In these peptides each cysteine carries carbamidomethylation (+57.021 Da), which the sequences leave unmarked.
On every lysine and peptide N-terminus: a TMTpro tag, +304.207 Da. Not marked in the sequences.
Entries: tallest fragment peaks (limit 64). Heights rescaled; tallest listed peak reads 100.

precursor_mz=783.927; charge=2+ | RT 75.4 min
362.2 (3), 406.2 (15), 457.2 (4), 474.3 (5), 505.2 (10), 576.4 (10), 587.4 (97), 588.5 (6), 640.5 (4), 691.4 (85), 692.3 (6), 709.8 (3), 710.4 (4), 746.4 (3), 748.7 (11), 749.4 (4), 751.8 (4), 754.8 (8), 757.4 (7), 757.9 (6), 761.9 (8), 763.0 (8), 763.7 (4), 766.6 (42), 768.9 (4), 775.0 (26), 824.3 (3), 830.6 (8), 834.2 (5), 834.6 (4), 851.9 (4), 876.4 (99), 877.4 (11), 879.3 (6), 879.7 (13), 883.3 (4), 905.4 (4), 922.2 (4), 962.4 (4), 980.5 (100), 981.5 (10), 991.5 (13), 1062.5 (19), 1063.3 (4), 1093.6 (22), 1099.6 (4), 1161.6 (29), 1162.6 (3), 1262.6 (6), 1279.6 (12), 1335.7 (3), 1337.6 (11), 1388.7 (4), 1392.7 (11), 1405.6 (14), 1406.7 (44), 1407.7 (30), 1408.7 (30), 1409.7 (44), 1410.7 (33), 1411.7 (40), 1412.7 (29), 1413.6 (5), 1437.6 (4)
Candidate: TVADSSDLWLR
How sure: confident
Alternative assignments: n/a
Mods: only the fixed ones
Formula: C63[13C]7H112N16[15N]2O22
Calculated mass: 1565.8374 Da
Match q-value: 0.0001
Organism: Streptomyces formicae
Ions assigned: 406.2 -> b(1); 457.2 -> y(3)-NH3; 474.3 -> y(3); 505.2 -> b(2); 576.4 -> b(3); 587.4 -> y(4); 588.5 -> y(4) iso1; 691.4 -> b(4); 692.3 -> b(4) iso1; 775.0 -> precursor-H2O 2+; 876.4 -> y(7); 877.4 -> y(7) iso1; 962.4 -> b(7)-H2O; 980.5 -> b(7); 981.5 -> b(7) iso1; 991.5 -> y(8); 1062.5 -> y(9); 1063.3 -> y(9) iso1; 1093.6 -> b(8); 1161.6 -> y(10); 1162.6 -> y(10) iso1; 1262.6 -> b(9)-NH3; 1279.6 -> b(9); 1392.7 -> b(10)

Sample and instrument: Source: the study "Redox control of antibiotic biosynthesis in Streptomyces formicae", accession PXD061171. The material is from Streptomyces formicae. The sample: material: whole-cell biomass; medium: SFM agar; time: 5 days growth. The digesting enzyme was trypsin. Acquisition: CID on Orbitrap Eclipse. Fragment masses are of low resolution, good to about 0.5 m/z.